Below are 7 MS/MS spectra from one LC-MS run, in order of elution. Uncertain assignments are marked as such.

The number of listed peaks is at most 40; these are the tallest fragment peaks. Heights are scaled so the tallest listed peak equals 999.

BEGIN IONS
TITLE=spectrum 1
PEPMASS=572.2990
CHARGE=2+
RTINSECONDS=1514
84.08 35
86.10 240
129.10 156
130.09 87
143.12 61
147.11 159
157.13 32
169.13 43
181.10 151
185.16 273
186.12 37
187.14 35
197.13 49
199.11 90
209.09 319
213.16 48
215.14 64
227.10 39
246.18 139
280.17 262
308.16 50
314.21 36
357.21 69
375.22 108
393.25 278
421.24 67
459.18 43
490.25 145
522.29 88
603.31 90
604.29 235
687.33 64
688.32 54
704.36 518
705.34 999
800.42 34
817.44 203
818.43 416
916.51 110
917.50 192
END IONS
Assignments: y6 = 705.34, y7 = 818.43, b2-18 = 209.09, internal VI-28 = 185.16, immonium L/I = 86.10, y5 = 604.29, y8 = 917.50, y1 = 147.11, y1-18 = 129.10, y4 = 490.25, y2 = 246.18, y3 = 375.22, a2 = 199.11, b5-18 = 522.29, y1-17 = 130.09, y3-18 = 357.21, b4-18 = 421.24, y6-18 = 687.33, internal IT = 215.14, y6-17 = 688.32, b3-18 = 308.16, internal PV = 197.13, internal VI = 213.16, internal PV-28 = 169.13, b2 = 227.10, internal VIT = 314.21, internal IT-28 = 187.14, immonium K-17 = 84.08, y7-18 = 800.42
Peptide call: EPVITNN[+0.9840]EVK, probability 98%
Backbone bonds with an ion: 8 of 9

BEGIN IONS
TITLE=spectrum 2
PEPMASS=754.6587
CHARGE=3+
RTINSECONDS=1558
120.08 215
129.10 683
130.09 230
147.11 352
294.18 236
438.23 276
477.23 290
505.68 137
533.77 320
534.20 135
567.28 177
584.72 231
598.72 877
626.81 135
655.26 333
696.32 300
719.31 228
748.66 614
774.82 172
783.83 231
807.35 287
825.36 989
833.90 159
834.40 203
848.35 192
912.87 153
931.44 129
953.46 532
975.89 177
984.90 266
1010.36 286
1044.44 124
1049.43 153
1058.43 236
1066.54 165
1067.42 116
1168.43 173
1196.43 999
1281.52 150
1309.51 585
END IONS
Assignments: b10 = 1196.43, y7 = 825.36, b10^2 = 598.72, y1-18 = 129.10, p-18^3 = 748.66, b11 = 1309.51, y8 = 953.46, y1 = 147.11, b11^2 = 655.26, y9^2 = 533.77, y6 = 696.32, y8^2 = 477.23, y7-18 = 807.35, b8 = 1010.36, y4 = 438.23, b17^2 = 984.90, b18^2 = 1058.43, y2 = 294.18, b13^2 = 783.83, y1-17 = 130.09, b12^2 = 719.31, immonium F = 120.08, y14^2+i = 834.40, b14^2 = 848.35, b17-18^2 = 975.89, y5 = 567.28, a10 = 1168.43, b13-18^2 = 774.82, y9 = 1066.54, y14^2 = 833.90, b18-18^2 = 1049.43, b15^2 = 912.87, a11 = 1281.52, b8^2 = 505.68, y11^2 = 626.81, b9^2 = 534.20
Peptide call: C[+39.9949]EEGHREEGELKEEEGSFK, probability 70%

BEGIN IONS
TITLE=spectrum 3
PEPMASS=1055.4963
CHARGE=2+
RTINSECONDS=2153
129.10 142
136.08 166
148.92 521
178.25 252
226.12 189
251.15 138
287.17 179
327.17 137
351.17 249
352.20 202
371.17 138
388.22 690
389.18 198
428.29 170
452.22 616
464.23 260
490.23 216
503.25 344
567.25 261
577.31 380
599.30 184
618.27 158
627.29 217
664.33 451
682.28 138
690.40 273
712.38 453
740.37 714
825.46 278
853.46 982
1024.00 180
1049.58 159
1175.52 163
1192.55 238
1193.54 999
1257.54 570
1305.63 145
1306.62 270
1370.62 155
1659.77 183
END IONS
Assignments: y11-64 = 1193.54, b7 = 853.46, b6 = 740.37, y4-64 = 388.22, y4 = 452.22, y11 = 1257.54, a6 = 712.38, internal PQTHL = 577.31, y5-64 = 503.25, a7 = 825.46, internal PQTHLL = 690.40, y12-64 = 1306.62, y5 = 567.25, internal PQTH = 464.23, y3 = 351.17, b5 = 627.29, b4 = 490.23, internal THL = 352.20, b3 = 389.18, a5 = 599.30, y3-64 = 287.17, immonium Y = 136.08, b9 = 1049.58, y6-64 = 618.27, y12 = 1370.62, y1-18 = 129.10, b3-18 = 371.17, y6 = 682.28, internal PQT = 327.17
Peptide call: YPQTHLLPVYTDDN[+0.9840]TGM[+15.9949]K, probability 99%
Backbone bonds with an ion: 10 of 17

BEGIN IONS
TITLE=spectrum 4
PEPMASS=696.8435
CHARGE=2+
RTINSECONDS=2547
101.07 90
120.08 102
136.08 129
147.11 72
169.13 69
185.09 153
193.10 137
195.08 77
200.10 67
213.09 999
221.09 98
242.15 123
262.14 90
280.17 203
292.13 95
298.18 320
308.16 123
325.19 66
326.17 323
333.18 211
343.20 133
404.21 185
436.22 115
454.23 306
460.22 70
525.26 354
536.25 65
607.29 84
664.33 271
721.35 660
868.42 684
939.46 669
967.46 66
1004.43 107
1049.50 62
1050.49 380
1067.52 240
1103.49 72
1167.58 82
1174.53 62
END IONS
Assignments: b2 = 213.09, y8 = 868.42, y9 = 939.46, y7 = 721.35, y10-17 = 1050.49, b5 = 525.26, b3 = 326.17, a3 = 298.18, b4 = 454.23, y6 = 664.33, y10 = 1067.52, y3 = 333.18, y4 = 404.21, a2 = 185.09, immonium Y = 136.08, internal IQ = 242.15, b3-18 = 308.16, b4-18 = 436.22, immonium F = 120.08, y2 = 262.14, immonium Q = 101.07, b2-18 = 195.08, y1 = 147.11, internal QA = 200.10, y10-18 = 1049.50
Peptide call: [+26.0157]-EGIQAFGPYAADK, probability 85%
Backbone bonds with an ion: 10 of 12

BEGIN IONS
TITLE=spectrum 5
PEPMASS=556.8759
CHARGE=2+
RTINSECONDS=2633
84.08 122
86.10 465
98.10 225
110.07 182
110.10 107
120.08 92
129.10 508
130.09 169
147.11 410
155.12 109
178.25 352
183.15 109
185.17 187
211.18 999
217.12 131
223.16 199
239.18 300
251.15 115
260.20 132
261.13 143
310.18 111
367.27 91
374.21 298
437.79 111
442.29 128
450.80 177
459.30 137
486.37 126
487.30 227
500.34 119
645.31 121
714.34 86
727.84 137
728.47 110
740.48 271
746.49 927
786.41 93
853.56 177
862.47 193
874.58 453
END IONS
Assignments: a2 = 211.18, y6 = 746.49, y1-18 = 129.10, immonium L/I = 86.10, y7 = 874.58, y1 = 147.11, b2 = 239.18, internal PYI = 374.21, b6 = 740.48, internal PYII = 487.30, b7 = 853.56, y1-17 = 130.09, internal PY = 261.13, y2 = 260.20, y4 = 486.37, immonium K-17 = 84.08, y7^2 = 437.79, b3 = 367.27
Peptide call: [+26.0157]-IVKPYIILK, probability 60%

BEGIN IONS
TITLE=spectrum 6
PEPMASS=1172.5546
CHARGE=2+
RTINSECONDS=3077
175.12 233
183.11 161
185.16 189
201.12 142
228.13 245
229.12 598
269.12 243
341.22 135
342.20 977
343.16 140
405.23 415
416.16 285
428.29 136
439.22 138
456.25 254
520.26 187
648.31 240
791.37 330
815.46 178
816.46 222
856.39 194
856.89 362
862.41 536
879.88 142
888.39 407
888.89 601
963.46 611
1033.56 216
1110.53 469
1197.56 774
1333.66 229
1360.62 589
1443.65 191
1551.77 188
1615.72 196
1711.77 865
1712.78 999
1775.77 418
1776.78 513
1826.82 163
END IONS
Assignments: y15-64+i = 1712.78, b3 = 342.20, y15-64 = 1711.77, y10 = 1197.56, y8 = 963.46, y15^2+i = 888.89, b2 = 229.12, y11 = 1360.62, y7 = 862.41, y15+i = 1776.78, y9 = 1110.53, y15 = 1775.77, y3 = 405.23, y15^2 = 888.39, y15-64^2+i = 856.89, y6 = 791.37, internal PGNM[+15.9949] = 416.16, internal DLLN = 456.25, internal LN = 228.13, internal NPG = 269.12, y5 = 648.31, y1 = 175.12, y15-64^2 = 856.39, y12-64 = 1443.65, y4 = 520.26, a2 = 201.12, y15-17^2 = 879.88, internal AE[+14.0157]Q = 343.16, internal LLN = 341.22
Peptide call: IDLLNPGNM[+15.9949]YSFTAE[+14.0157]QDMVR, probability 70%; IDLLNP[+15.9949]GNMYSFTAE[+14.0157]QDMVR, probability 15%

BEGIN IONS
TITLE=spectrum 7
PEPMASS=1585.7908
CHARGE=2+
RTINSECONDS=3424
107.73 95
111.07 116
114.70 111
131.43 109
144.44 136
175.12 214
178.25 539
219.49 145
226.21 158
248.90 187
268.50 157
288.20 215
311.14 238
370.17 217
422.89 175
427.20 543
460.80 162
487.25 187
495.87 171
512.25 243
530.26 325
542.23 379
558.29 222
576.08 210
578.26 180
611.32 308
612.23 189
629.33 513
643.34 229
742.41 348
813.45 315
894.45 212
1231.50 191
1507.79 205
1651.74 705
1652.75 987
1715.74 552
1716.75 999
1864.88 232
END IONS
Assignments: y14+i = 1716.75, y14-64+i = 1652.75, y14-64 = 1651.74, y14 = 1715.74, y3 = 427.20, b8 = 629.33, y4 = 542.23, b9 = 742.41, b10 = 813.45, b8-18 = 611.32, b7 = 558.29, y1 = 175.12, b6 = 487.25
Peptide call: VSGTAAAAIASAASILVPIQM[+15.9949]ASQTWDDHDR isolated at M+1, probability 75%; VSGTAAAAIASAASILVPIQMASQTW[+15.9949]DDHDR isolated at M+1, probability 10%

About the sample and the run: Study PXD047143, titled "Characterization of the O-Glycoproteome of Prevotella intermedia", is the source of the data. Sample: Prevotella intermedia ATCC 25611 = DSM 20706. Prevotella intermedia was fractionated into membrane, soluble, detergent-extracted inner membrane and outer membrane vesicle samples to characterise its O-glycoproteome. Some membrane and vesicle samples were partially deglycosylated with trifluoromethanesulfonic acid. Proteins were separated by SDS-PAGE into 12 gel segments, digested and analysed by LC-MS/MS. Experimental condition: strain: ATCC 25611. Cleavage enzyme: trypsin. The instrument was Orbitrap Fusion Lumos.